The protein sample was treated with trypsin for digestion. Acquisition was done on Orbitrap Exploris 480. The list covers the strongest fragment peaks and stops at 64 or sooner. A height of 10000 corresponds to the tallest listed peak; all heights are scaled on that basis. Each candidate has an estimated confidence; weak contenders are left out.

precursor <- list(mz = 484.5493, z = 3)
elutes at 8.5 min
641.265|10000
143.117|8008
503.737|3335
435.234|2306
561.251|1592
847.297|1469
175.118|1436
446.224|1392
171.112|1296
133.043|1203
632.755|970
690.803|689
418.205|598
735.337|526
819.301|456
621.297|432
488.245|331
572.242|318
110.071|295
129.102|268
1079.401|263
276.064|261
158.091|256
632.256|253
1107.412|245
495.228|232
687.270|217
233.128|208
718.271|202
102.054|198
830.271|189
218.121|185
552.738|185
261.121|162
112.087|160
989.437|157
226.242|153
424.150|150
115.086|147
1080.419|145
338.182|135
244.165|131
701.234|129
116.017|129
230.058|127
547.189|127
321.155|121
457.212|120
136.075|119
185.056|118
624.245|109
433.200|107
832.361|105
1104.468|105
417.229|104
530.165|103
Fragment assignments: 175.12 -> y1, 338.18 -> y2, 435.23 -> y3, 218.12 -> y3++, 621.30 -> y5, 735.34 -> y6, 446.22 -> y7++, 503.74 -> y8++, 561.25 -> y9++, 641.27 -> y10++, 690.80 -> y11++, 171.11 -> b2, 158.09 -> y1-NH3, 321.16 -> y2-NH3, 418.21 -> y3-NH3, 989.44 -> y8-NH3, 495.23 -> y8-NH3++, 1104.47 -> y9-NH3, 552.74 -> y9-NH3++, 632.26 -> y10-H2O++, 632.76 -> y10-NH3++, 143.12 -> a2, 233.13 -> internal PY-CO, 261.12 -> internal PY, 276.06 -> internal C[+57.0215]D, 457.21 -> internal RNGE, 547.19 -> internal C[+57.0215]DDR, 102.05 -> immonium E, 112.09 -> immonium R-NH3, 133.04 -> immonium C(cam), 136.08 -> immonium Y
Top hit: AVC[+57.0215]DDRNGEPYR
Chance of being right: 99%
Formula: C58H90N20O22S
Error: +0.1 ppm
Share of listed intensity explained: 86%
Bond coverage: 10 of 11
Observed mass: 1450.626 Da